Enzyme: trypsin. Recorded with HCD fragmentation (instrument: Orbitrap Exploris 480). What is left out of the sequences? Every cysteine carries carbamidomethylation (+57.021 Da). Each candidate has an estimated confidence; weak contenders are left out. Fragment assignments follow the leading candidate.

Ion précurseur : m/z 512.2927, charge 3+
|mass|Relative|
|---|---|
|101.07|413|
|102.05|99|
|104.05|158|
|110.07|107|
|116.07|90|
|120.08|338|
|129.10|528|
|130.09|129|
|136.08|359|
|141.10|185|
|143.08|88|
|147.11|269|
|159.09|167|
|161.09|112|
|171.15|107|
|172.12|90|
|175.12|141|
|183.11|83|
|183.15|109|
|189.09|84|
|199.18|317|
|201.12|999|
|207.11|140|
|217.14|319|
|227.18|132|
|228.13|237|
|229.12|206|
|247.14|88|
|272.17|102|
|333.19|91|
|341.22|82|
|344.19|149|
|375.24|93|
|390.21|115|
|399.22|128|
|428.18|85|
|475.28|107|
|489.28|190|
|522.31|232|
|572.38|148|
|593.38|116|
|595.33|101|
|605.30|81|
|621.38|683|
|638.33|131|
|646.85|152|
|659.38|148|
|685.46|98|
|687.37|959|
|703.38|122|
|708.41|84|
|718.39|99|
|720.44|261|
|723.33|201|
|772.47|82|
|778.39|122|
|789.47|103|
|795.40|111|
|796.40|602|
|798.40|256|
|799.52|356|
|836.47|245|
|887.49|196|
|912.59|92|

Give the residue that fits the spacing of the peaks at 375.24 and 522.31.
The gap amounts to 147.07; the matching residue is phenylalanine (F) at residue mass 147.07.

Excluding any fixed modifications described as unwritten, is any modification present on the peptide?
None.

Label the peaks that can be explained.
  101.07 immonium Q
  120.08 immonium F
  129.10 y1-H2O
  130.09 y1-NH3
  147.11 y1
  344.19 y6^2
  375.24 b3
  428.18 int(PDNT)
  475.28 y4
  522.31 b4
  593.38 a5
  621.38 b5
  687.37 y6
  720.44 b6
  798.40 y7-NH3

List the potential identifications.
KFVFVVQPDNTLK (0.99)
Probably co-isolated: MINYKDLGLVNTR/3 at m/z 512.95, with y1 175.12, y3 390.21, y4 489.28, y6 659.38, y7 772.47, y8 887.49